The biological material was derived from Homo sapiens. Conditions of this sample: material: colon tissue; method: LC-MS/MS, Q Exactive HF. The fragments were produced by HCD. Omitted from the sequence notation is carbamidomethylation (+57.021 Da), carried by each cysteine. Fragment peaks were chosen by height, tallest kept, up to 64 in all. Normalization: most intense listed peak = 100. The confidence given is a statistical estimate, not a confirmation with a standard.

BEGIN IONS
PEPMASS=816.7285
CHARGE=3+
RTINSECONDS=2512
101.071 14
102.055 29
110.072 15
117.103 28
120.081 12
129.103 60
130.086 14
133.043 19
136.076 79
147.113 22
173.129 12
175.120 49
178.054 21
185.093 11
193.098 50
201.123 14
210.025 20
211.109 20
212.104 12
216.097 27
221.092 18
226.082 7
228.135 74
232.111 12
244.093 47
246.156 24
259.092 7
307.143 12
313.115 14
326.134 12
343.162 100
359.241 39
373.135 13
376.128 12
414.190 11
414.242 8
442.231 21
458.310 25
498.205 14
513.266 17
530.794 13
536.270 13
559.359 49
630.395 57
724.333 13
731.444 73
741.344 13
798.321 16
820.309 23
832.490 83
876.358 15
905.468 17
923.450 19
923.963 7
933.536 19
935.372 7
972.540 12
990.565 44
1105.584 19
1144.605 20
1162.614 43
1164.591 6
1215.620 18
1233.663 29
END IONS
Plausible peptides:
1. VQDVANNTNEEAGDGTTTATVLAR at M+1: 90%
Modifications: none
Theoretical neutral mass: 2446.1572 Da
Species: Homo sapiens
Precursor neutral mass: 2447.164 Da (M+1 peak)
Fragment assignments: 101.071 [Q immonium]; 102.055 [E immonium]; 173.129 [internal-TV-28]; 175.120 [y1]; 201.123 [internal-TV]; 211.109 [b2-17]; 216.097 [internal-NT]; 228.135 [b2]; 244.093 [internal-QD]; 246.156 [y2]; 259.092 [internal-EE]; 326.134 [b3-17]; 343.162 [b3]; 359.241 [y3]; 373.135 [internal-NEE]; 442.231 [b4]; 458.310 [y4]; 513.266 [b5]; 559.359 [y5]; 630.395 [y6]; 724.333 [b7-17]; 731.444 [y7]; 832.490 [y8]; 933.536 [y9]; 972.540 [y10-18]; 990.565 [y10]; 1105.584 [y11]; 1144.605 [y12-18]; 1162.614 [y12]